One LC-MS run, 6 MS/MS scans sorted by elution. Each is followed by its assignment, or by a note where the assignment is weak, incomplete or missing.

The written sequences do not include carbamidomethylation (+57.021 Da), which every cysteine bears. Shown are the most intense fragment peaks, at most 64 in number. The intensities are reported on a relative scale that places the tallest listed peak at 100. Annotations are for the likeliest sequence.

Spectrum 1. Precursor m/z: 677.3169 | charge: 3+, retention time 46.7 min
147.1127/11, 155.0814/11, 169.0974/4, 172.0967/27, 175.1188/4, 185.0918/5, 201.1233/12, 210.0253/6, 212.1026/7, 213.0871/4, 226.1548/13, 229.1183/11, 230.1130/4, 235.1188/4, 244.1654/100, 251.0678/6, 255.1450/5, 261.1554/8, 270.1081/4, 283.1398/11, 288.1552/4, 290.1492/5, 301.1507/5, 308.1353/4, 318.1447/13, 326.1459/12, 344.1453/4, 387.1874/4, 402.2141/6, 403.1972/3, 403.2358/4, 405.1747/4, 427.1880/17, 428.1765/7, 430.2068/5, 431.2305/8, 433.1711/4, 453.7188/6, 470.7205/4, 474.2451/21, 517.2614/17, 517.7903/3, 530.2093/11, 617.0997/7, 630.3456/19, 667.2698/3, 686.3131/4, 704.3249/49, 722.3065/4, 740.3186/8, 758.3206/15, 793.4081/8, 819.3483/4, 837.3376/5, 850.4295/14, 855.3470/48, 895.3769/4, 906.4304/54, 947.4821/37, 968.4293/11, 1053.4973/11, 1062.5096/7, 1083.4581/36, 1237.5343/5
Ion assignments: no assignments
Suggested sequence: no peptide assigned

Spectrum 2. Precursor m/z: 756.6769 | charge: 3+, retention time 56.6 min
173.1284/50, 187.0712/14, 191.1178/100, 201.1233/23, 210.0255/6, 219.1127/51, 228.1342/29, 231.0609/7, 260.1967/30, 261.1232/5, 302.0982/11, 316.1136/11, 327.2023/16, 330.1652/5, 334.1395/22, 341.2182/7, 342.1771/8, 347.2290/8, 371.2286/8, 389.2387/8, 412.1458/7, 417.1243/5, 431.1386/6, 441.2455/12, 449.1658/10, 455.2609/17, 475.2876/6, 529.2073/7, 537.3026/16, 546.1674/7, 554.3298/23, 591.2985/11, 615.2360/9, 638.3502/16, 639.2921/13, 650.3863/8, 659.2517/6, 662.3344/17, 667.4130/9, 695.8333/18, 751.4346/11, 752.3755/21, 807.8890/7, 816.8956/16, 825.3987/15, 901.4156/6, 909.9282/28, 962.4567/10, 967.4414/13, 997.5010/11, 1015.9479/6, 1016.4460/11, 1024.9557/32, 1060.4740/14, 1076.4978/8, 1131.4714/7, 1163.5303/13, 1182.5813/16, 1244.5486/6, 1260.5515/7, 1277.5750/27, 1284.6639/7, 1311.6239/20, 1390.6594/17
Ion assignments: y2 +IK at 260.1967, y3 +E at 389.2387, y5 +SD at 591.2985, y6 +A at 662.3344, y7 +Y at 825.3987, y8 +H at 962.4567, y9 +N at 1076.4978, y10 +S at 1163.5303, y11 +N at 1277.5750, y11 2+ at 639.2921, y12 +L at 1390.6594, y12 2+ at 695.8333, y13 2+ +L at 752.3755, y14 2+ +E at 816.8956, y16 2+ +GE at 909.9282, y17 2+ +D at 967.4414, y18 2+ +D at 1024.9557, y19 2+ +A at 1060.4740, b2 +FA at 219.1127, b3 +D at 334.1395, b4 +D at 449.1658, y3-H2O at 371.2286, y11-NH3 at 1260.5515, y14-H2O 2+ at 807.8890, y16-NH3 2+ at 901.4156, y18-H2O 2+ at 1015.9479, y18-NH3 2+ at 1016.4460, a2 at 191.1178, internal-AD at 187.0712, internal-LN at 228.1342, internal-DD at 231.0609, internal-ADD at 302.0982, internal-GEE at 316.1136, internal-LLN at 341.2182, internal-DDGE at 417.1243, internal-DGEE at 431.1386
Suggested sequence: FADDGEELLNSNHYASDEIK as its M+1 isotope
Certainty: 99%
Other contenders: nothing close
Protein: Spectrin alpha chain (PLOB_00023024, A0ABN8NM60)

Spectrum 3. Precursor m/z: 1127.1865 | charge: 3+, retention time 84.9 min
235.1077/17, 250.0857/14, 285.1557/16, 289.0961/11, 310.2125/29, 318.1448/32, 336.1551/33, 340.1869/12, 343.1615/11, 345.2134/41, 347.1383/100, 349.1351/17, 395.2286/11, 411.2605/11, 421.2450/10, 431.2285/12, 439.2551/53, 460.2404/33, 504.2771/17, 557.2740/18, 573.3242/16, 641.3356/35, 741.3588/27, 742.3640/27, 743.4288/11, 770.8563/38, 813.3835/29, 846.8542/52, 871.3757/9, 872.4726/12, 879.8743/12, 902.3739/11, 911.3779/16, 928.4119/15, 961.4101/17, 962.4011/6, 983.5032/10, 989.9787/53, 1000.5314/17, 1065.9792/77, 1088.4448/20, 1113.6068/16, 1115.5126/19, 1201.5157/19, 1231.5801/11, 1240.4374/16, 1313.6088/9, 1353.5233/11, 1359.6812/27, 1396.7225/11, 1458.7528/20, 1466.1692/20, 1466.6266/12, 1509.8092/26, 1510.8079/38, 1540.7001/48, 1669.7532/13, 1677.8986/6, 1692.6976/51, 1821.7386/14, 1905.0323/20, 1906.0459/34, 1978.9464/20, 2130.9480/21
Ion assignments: y3 +PTK at 345.2134, y4 +D at 460.2404, y5 +I at 573.3242, y7 +GI at 743.4288, y8 +E at 872.4726, y9 +Q at 1000.5314, y10 +I at 1113.6068, y12 +DM at 1359.6812, y13 +V at 1458.7528, y9-NH3 at 983.5032
Suggested sequence: VFSM(+15.99)EGNQGYDALN(+0.98)NTYVDMIQEGIIDPTK
Certainty: 25%
Other contenders: VFSM(+15.99)EGN(+0.98)QGYDALNNTYVDMIQEGIIDPTK, 25%; VFSM(+15.99)EGNQGYDALNN(+0.98)TYVDMIQEGIIDPTK, 20%; VFSM(+15.99)EGNQGYDALNNTYVDMIQEGIIDPTK as its M+1 isotope, 10%; something else, 20%
Protein: Heat shock protein 60 (PLOB_00041239, A0ABN8PBM7)

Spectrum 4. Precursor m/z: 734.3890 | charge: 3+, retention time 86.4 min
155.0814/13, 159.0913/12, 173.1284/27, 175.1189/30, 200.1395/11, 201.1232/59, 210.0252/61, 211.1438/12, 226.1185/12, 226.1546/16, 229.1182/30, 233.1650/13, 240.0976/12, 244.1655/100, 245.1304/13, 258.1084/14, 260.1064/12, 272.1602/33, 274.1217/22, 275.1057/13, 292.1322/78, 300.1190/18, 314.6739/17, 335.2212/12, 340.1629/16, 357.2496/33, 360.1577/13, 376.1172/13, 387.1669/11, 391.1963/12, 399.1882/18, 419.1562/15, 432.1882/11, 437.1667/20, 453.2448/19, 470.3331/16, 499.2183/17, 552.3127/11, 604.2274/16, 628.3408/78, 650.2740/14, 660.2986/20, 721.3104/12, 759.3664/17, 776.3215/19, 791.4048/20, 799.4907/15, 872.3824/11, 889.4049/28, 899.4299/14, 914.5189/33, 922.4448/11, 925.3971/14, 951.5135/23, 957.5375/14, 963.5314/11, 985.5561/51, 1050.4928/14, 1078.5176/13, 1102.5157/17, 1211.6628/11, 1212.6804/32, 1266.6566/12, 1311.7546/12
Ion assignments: y2 +PK at 244.1655, y3 +L at 357.2496, y4 +L at 470.3331, y7 +SEI at 799.4907, y8 +D at 914.5189, y9 +A at 985.5561, y12 +GGI at 1212.6804, y13 +V at 1311.7546, b4 at 437.1667, b7 +PQN at 776.3215, b8 +I at 889.4049, b11 +VGG at 1102.5157, y2-H2O at 226.1546, b4-H2O at 419.1562, b8-NH3 at 872.3824, internal-PQN at 340.1629, internal-PQNI at 453.2448, internal-PQNIV at 552.3127
Suggested sequence: N(+0.98)GYTPQNIVGGIADSEILLPK as its M+1 isotope
Certainty: 90%
Other contenders: nothing close
Protein: N-acetylgalactosamine-6-sulfatase (PLOB_00040868, A0ABN8PA77)

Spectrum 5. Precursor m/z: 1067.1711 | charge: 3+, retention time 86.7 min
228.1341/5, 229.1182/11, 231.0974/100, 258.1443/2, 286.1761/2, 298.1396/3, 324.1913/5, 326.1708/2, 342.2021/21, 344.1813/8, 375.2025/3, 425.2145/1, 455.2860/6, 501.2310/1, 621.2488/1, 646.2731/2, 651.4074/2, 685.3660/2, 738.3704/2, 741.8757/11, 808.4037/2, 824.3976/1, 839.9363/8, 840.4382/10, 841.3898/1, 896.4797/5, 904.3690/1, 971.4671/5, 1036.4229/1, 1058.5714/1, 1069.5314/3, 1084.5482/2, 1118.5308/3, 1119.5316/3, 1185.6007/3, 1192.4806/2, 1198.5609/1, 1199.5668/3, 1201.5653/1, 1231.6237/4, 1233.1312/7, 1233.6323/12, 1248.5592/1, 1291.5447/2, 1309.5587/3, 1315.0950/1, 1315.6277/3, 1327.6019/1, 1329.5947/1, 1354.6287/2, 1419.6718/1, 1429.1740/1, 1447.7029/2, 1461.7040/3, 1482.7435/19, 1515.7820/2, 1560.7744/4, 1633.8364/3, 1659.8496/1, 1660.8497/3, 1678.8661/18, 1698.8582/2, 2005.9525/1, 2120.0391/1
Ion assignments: y2 +PD at 231.0974, y3 +L at 344.1813, y10 at 1185.6007, y12 +FE at 1461.7040, b2 +NI at 228.1341, b5 +GDT at 501.2310, b10 at 1036.4229, b13 +SSV at 1309.5587, b25 2+ at 1354.6287, y3-H2O at 326.1708, b9-NH3 at 904.3690, b12-H2O at 1192.4806, b13-H2O at 1291.5447, internal-SVV at 286.1761, internal-NFL at 375.2025, internal-PNVN at 425.2145, internal-PNVNFL at 685.3660
Suggested sequence: NIGDTTTM(+15.99)ADSSVVDTLFENRPNVNFLPD as its M+1 isotope
Certainty: 90%
Other contenders: nothing close
Protein: Acetyl-coenzyme A synthetase (PLOB_00004137, A0ABN8QA23)

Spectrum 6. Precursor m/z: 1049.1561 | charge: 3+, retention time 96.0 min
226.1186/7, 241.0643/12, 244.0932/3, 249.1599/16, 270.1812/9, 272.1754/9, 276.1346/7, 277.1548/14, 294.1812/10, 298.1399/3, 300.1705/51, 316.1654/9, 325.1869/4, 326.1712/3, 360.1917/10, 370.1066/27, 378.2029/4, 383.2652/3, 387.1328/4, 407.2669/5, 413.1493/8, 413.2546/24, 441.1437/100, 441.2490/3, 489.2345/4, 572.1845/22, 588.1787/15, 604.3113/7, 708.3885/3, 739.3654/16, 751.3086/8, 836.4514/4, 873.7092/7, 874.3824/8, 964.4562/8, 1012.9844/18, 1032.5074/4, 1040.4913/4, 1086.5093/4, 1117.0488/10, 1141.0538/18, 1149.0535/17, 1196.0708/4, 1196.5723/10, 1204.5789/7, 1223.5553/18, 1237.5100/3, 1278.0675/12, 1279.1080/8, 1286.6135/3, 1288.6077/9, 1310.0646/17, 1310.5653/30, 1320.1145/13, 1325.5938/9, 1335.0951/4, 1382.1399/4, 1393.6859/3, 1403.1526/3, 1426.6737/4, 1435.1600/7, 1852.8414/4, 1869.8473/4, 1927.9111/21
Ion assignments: y2 +FK at 294.1812, y3 +L at 407.2669, y6 +SDV at 708.3885, y7 +Q at 836.4514, y12 at 1426.6737, y23 2+ at 1320.1145, y25 2+ +TE at 1435.1600, b2 +LY at 277.1548, b3 +T at 378.2029, b3-H2O at 360.1917, b4-H2O at 489.2345, a2 at 249.1599
Suggested sequence: LYTEPSSTLHQEFADSEM(+15.99)NLQSDVLFK
Certainty: 40%
Other contenders: something else, 60%

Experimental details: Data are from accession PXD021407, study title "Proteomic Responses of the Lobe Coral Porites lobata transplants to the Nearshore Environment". The sample derives from Porites lobata. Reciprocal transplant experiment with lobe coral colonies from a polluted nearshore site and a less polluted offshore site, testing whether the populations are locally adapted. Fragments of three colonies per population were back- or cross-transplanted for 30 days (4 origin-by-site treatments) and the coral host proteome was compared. The sample: material: coral fragment; extract: host S9 post-mitochondrial protein fraction, tryptic digest. Proteins were cut into peptides with trypsin. Instrument used: Q Exactive. Fragmentation used: HCD.